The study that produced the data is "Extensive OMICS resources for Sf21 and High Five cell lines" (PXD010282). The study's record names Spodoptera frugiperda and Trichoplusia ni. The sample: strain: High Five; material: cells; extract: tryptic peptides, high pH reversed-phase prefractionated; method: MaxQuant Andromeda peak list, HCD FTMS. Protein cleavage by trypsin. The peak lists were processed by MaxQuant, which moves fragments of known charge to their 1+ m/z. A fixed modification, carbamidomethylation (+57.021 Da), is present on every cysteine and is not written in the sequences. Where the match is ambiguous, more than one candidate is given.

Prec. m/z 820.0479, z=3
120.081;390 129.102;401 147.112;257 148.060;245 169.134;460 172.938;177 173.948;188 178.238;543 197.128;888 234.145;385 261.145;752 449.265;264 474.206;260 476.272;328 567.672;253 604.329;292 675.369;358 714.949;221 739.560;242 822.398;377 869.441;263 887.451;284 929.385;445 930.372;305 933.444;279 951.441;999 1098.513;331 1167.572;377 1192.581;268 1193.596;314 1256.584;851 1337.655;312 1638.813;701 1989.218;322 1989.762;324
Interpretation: GVPVMASNMDTVGTFEM(+15.99)AQELSK (prob. 90%)
Molecular formula: C103H168N26O37S3 | Monoisotopic mass: 2457.1226 Da | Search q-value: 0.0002 | Source protein: GMP reductase (LOC113494314, A0A7E5VJD3) | Position in protein: 47-69 | Measured neutral mass: 2457.122 Da
Peak identities: y1 (147.112); y2 (234.145); y4 (476.272); y5 (604.329); y6 (675.369); y7 (822.398); y8 (951.441); y9 (1098.513); y11 (1256.584); y8-CH4SO (887.451); y11-CH4SO (1192.581); a2 (129.102); int(VP-CO) (169.134); int(VP) (197.128); imm. F (120.081)